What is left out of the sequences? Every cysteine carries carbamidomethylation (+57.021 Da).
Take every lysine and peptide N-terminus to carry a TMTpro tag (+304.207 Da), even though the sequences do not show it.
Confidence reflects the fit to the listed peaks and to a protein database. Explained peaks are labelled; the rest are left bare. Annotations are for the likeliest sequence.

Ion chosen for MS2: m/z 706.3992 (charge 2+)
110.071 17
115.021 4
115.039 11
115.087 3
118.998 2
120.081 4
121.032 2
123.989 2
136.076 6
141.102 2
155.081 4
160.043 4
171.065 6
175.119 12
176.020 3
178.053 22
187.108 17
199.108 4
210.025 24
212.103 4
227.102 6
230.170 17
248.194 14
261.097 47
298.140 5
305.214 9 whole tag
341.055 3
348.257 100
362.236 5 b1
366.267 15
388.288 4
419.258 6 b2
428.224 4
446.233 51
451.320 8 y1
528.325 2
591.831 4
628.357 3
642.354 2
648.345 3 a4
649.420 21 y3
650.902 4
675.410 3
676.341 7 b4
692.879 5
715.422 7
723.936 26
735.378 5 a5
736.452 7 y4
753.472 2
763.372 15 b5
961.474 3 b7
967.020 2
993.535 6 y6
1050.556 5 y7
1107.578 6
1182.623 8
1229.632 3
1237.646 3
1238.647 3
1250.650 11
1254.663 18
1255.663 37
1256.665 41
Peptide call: GGPCSPTK (strong, 90%)
Mods: only the fixed ones | Formula: C48[13C]14H104N12[15N]4O18S | Calculated mass: 1410.7786 Da | Matched intensity: 14% | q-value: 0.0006 | Protein match: Membrane-associated guanylate kinase, WW and PDZ domain-containing protein 3 (Magi3, Q9EQJ9) | Location: 658-665 | Protein's organism: Mus musculus | Precursor neutral mass: 1410.784 Da | Order taken from the database: P3-C4, P6-T7

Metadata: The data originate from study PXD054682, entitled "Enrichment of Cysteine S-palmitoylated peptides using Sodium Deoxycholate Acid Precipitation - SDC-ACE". The study covers Acyrthosiphon pisum and Mus musculus. The protease here was trypsin. Fragmentation: HCD.